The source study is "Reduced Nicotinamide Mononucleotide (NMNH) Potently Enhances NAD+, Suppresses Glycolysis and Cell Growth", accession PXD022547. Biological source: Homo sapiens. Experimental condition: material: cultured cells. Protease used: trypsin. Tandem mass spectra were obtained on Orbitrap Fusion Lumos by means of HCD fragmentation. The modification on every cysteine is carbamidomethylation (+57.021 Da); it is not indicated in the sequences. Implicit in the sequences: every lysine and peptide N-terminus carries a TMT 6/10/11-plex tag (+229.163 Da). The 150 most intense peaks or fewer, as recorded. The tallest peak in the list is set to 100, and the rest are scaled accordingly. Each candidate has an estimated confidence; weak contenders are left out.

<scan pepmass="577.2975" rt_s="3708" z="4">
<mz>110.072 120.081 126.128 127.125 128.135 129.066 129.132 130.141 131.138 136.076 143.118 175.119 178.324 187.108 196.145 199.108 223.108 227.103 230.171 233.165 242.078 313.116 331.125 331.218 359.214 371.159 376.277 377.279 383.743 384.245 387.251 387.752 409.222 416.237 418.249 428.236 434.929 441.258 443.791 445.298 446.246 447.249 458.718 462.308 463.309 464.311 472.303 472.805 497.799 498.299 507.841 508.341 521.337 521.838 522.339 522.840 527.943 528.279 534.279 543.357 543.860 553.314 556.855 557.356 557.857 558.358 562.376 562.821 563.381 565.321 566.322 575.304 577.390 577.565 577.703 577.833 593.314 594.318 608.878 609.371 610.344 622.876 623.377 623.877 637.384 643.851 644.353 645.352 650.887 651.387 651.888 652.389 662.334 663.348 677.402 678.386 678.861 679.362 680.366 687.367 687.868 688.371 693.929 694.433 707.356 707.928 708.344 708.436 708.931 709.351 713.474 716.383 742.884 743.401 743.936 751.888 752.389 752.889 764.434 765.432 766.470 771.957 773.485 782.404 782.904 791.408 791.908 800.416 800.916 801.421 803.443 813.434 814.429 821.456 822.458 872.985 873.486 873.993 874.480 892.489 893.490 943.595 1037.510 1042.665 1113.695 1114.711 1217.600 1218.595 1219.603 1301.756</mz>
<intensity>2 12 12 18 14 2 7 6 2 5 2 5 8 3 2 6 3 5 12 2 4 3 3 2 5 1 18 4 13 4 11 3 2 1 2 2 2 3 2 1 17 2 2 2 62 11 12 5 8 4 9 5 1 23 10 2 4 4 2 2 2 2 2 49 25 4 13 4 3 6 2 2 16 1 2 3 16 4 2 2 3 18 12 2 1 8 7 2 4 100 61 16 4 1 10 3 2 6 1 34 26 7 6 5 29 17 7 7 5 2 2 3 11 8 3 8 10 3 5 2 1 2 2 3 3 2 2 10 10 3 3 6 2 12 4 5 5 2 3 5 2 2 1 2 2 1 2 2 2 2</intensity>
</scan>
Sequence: ESFNPESYELDKSFR 99%
Formula: C98[13C]8H158N22[15N]2O33; Monoisotopic mass: 2305.1632 Da; Precursor mass error: -1.0 ppm; Bond coverage: 12 of 14; Protein: Selenide, water dikinase 1 (SEPHS1, P49903); Protein positions: 5-19; Organism: Homo sapiens; Order not fixed by the main ion series: Y8-E9, S13-F14
Explained peaks: 120.081 = imm. F, 126.128 = reporter ion, 127.125 = reporter ion, 128.135 = reporter ion, 129.132 = reporter ion, 130.141 = reporter ion, 131.138 = reporter ion, 136.076 = imm. Y, 175.119 = y(1), 230.171 = intact tag, 331.218 = a(1), 359.214 = b(1), 383.743 = y(4)++, 384.245 = y(4)++ iso1, 409.222 = y(3), 418.249 = a(2), 428.236 = b(2)-H2O, 441.258 = y(5)++, 446.246 = b(2), 447.249 = b(2) iso1, 497.799 = y(6)++, 498.299 = y(6)++ iso1, 553.314 = y(7)-H2O++, 565.321 = a(3), 566.322 = a(3) iso1, 575.304 = b(3)-H2O, 593.314 = b(3), 594.318 = b(3) iso1, 643.851 = y(8)++, 644.353 = y(8)++ iso1, 679.362 = a(4), 680.366 = a(4) iso1, 687.367 = y(9)++, 687.868 = y(9)++ iso1, 688.371 = y(9)++ iso2, 707.356 = b(4), 742.884 = y(10)-H2O++, 751.888 = y(10)++, 752.389 = y(10)++ iso1, 752.889 = y(10)++ iso2, 791.408 = y(11)-H2O++, 791.908 = y(11)-H2O++ iso1, 800.416 = y(11)++, 800.916 = y(11)++ iso1, 801.421 = y(11)++ iso2
Further peaks fit a co-eluting peptide: KADIGVAMGIAGSDVSK [z=4] - 376.277 = y(1), 463.309 = y(2), 562.376 = y(3), 677.402 = y(4), 764.434 = y(5), 821.456 = y(6), 892.489 = y(7), 943.595 = b(5), 1042.665 = b(6)